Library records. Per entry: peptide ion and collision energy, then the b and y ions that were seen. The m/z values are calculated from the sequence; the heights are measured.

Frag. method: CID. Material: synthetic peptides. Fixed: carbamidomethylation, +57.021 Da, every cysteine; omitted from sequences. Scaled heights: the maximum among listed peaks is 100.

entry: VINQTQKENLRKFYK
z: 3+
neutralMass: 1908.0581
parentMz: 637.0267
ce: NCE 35
msms:
  213.160: 3  # b2
  310.176: 1  # y2
  327.203: 2  # b3
  455.261: 1  # b4
  457.245: 1  # y3
  484.787: 4  # y7^2
  549.309: 5  # y8^2
  556.309: 2  # b5
  585.340: 1  # y4
  613.356: 3  # y9^2
  662.870: 1  # b11^2
  677.385: 4  # y10^2
  726.918: 3  # b12^2
  727.909: 17  # y11^2
  791.939: 16  # y12^2
  800.452: 6  # b13^2
  848.960: 100  # y13^2
  854.525: 1  # y6
  881.984: 32  # b14^2
  905.502: 6  # y14^2
  941.505: 2  # b8

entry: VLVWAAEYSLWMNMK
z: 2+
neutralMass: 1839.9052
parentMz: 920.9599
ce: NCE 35
msms:
  278.153: 3  # y2
  312.228: 4  # b3
  392.196: 36  # y3
  498.307: 6  # b4
  523.237: 67  # y4
  569.345: 13  # b5
  640.382: 20  # b6
  672.310: 1  # y11^2
  709.316: 100  # y5
  765.349: 22  # y12^2
  769.424: 37  # b7
  814.884: 23  # y13^2
  822.400: 44  # y6
  871.426: 2  # y14^2
  909.432: 62  # y7
  932.488: 26  # b8
  1019.520: 19  # b9
  1072.495: 55  # y8
  1132.604: 34  # b10
  1201.538: 39  # y9
  1272.575: 43  # y10
  1318.683: 53  # b11
  1343.612: 24  # y11
  1449.724: 39  # b12
  1529.692: 23  # y12
  1563.766: 12  # b13
  1628.760: 4  # y13
  1694.807: 13  # b14

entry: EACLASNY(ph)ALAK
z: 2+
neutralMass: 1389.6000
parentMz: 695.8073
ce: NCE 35
msms:
  218.150: 5  # y2
  331.234: 6  # y3
  361.118: 7  # b3
  380.175: 1  # y6^2
  402.271: 6  # y4
  459.210: 1  # y8^2
  474.202: 5  # b4
  515.752: 5  # y9^2
  545.239: 16  # b5
  595.767: 41  # y10^2
  631.286: 9  # y11^2
  632.271: 5  # b6
  645.301: 7  # y5
  759.344: 16  # y6
  846.376: 100  # y7
  917.413: 67  # y8
  989.343: 2  # b8
  1030.497: 17  # y9
  1060.380: 2  # b9
  1173.465: 6  # b10
  1244.502: 6  # b11

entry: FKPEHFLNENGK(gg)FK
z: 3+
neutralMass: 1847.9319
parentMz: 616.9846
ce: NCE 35
msms:
  276.171: 14  # b2
  294.181: 2  # y2
  393.700: 2  # b6^2
  418.717: 2  # y6^2
  450.242: 9  # b7^2
  475.738: 2  # y7^2
  502.266: 3  # b4
  507.264: 6  # b8^2
  532.280: 7  # y8^2
  536.319: 3  # y3
  571.785: 10  # b9^2
  593.341: 10  # y4
  605.814: 9  # y9^2
  628.807: 5  # b10^2
  639.325: 2  # b5
  657.317: 2  # b11^2
  674.344: 8  # y10^2
  707.383: 6  # y5
  738.865: 2  # y11^2
  778.386: 8  # b12^2
  786.393: 4  # b6
  787.392: 100  # y12^2
  836.426: 4  # y6
  851.920: 3  # b13^2
  899.477: 2  # b7
  950.469: 5  # y7
  1063.553: 2  # y8
  1210.621: 1  # y9

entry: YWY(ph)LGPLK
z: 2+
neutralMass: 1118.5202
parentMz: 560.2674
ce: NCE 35
msms:
  260.197: 1  # y2
  350.150: 28  # b2
  357.250: 5  # y3
  414.271: 12  # y4
  478.736: 9  # y7^2
  527.355: 19  # y5
  593.180: 14  # b3
  706.264: 4  # b4
  763.285: 4  # b5
  770.385: 100  # y6
  860.338: 2  # b6
  956.464: 9  # y7
  973.422: 6  # b7

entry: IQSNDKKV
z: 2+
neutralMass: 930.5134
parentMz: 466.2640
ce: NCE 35
msms:
  242.150: 41  # b2
  246.181: 16  # y2
  329.182: 3  # b3
  345.693: 2  # y6^2
  374.276: 47  # y3
  407.725: 34  # b7^2
  409.722: 20  # y7^2
  443.225: 13  # b4
  489.303: 1  # y4
  558.252: 35  # b5
  603.346: 4  # y5
  686.347: 6  # b6
  690.378: 100  # y6
  814.442: 3  # b7
  818.437: 3  # y7

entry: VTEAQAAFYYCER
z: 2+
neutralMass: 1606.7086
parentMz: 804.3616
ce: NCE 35
msms:
  304.162: 3  # y2
  330.166: 2  # b3
  401.203: 9  # b4
  464.192: 29  # y3
  529.262: 11  # b5
  600.299: 22  # b6
  604.264: 1  # y9^2
  627.255: 65  # y4
  639.782: 1  # y10^2
  671.336: 25  # b7
  704.304: 9  # y11^2
  754.827: 2  # y12^2
  790.319: 86  # y5
  818.404: 15  # b8
  937.387: 100  # y6
  981.468: 24  # b9
  1008.424: 87  # y7
  1079.462: 60  # y8
  1144.531: 14  # b10
  1207.520: 22  # y9
  1278.557: 10  # y10
  1304.562: 3  # b11
  1407.600: 3  # y11
  1433.604: 3  # b12

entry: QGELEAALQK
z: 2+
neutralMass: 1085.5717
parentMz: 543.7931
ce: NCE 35
msms:
  186.087: 16  # b2
  275.171: 45  # y2
  315.130: 15  # b3
  330.190: 7  # y6^2
  386.732: 11  # y7^2
  388.255: 63  # y3
  428.214: 11  # b4
  459.293: 100  # y4
  530.330: 4  # y5
  557.257: 3  # b5
  628.294: 32  # b6
  659.372: 4  # y6
  699.331: 26  # b7
  772.456: 16  # y7
  812.415: 28  # b8
  901.499: 3  # y8
  940.473: 55  # b9
  958.520: 3  # y9

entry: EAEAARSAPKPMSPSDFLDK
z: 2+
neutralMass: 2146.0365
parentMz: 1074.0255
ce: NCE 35
msms:
  522.292: 14  # y4
  628.305: 3  # b6
  637.319: 2  # y5
  715.337: 3  # b7
  724.351: 1  # y6
  755.870: 1  # b15^2
  786.374: 15  # b8
  813.383: 8  # b16^2
  821.404: 9  # y7
  838.427: 2  # y15^2
  873.946: 2  # y16^2
  883.427: 3  # b9
  886.917: 1  # b17^2
  908.436: 8  # y8
  909.464: 14  # y17^2
  943.459: 3  # b18^2
  973.986: 2  # y18^2
  1000.973: 100  # b19^2
  1009.504: 20  # y19^2
  1011.522: 36  # b10
  1039.476: 1  # y9
  1136.529: 22  # y10
  1239.615: 8  # b12
  1326.647: 6  # b13
  1361.677: 6  # y12
  1432.714: 2  # y13
  1510.732: 1  # b15
  1519.746: 2  # y14
  1625.759: 13  # b16

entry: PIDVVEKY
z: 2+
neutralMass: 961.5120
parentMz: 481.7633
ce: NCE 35
msms:
  182.081: 11  # y1
  211.144: 24  # b2
  310.176: 13  # y2
  326.171: 24  # b3
  391.226: 3  # b7^2
  425.239: 22  # b4
  439.219: 9  # y3
  524.308: 15  # b5
  538.287: 22  # y4
  637.356: 14  # y5
  653.350: 25  # b6
  752.383: 100  # y6
  781.445: 17  # b7
  865.467: 8  # y7

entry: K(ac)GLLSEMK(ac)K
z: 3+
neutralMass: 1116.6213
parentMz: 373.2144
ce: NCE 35
msms:
  147.113: 9  # y1
  171.113: 2  # b3^2
  224.633: 25  # y3^2
  289.154: 8  # y4^2
  317.218: 78  # y2
  335.692: 21  # b6^2
  341.218: 2  # b3
  389.212: 2  # y6^2
  448.259: 100  # y3
  486.265: 2  # b8^2
  577.301: 14  # y4
  801.417: 1  # b7

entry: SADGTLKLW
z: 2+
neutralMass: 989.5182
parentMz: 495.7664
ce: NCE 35
msms:
  159.076: 27  # b2
  205.097: 61  # y1
  274.103: 24  # b3
  318.181: 61  # y2
  331.125: 7  # b4
  416.732: 10  # y7^2
  432.173: 17  # b5
  446.276: 39  # y3
  452.250: 7  # y8^2
  545.257: 24  # b6
  559.360: 61  # y4
  660.408: 22  # y5
  673.352: 41  # b7
  717.429: 46  # y6
  786.436: 100  # b8
  832.456: 95  # y7

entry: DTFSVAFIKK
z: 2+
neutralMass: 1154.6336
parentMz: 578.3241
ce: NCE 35
msms:
  217.082: 10  # b2
  275.208: 11  # y2
  364.150: 5  # b3
  388.292: 8  # y3
  396.753: 4  # y7^2
  451.182: 9  # b4
  470.287: 100  # y8^2
  520.811: 52  # y9^2
  535.360: 26  # y4
  550.251: 3  # b5
  606.397: 62  # y5
  621.288: 6  # b6
  705.466: 35  # y6
  768.356: 7  # b7
  792.498: 79  # y7
  881.440: 6  # b8
  939.566: 37  # y8